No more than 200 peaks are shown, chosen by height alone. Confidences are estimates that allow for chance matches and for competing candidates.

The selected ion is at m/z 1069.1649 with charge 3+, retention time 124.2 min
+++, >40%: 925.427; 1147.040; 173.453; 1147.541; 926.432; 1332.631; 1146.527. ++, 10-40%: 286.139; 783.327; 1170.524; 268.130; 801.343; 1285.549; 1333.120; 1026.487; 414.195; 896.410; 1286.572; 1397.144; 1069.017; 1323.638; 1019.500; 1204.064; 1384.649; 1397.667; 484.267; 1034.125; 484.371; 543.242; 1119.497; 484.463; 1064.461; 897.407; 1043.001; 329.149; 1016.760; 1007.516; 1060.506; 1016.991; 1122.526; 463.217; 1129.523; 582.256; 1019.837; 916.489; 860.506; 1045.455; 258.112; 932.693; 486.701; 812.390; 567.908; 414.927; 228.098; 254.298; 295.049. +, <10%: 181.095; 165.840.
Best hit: [Formyl]-VSAQEGNSLPVSAFKDYVDGSTPSGSSAYEK
Certainty: 35%
Competing matches: other (confidence 65%)
Peak labels: {"268.130": "b3-18", "286.139": "b3", "414.195": "b4", "463.217": "y9^2", "543.242": "b5", "582.256": "b6-18", "783.327": "b8-18", "801.343": "b8", "896.410": "b9-18", "897.407": "b9-18+i", "925.427": "y9", "926.432": "y9+i", "1026.487": "y10", "1146.527": "y22^2", "1170.524": "y12", "1285.549": "y13", "1323.638": "y26-17^2", "1384.649": "y14", "1397.667": "b14-18"}

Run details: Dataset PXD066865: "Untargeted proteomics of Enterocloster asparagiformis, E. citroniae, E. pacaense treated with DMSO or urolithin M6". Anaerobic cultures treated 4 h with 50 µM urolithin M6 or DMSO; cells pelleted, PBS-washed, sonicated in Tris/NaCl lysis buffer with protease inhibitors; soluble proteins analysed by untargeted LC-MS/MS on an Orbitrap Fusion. Conditions of this sample: material: cell lysate; treatment: vehicle (DMSO); time: 4 h. The protease used was trypsin. Measured on Orbitrap Fusion.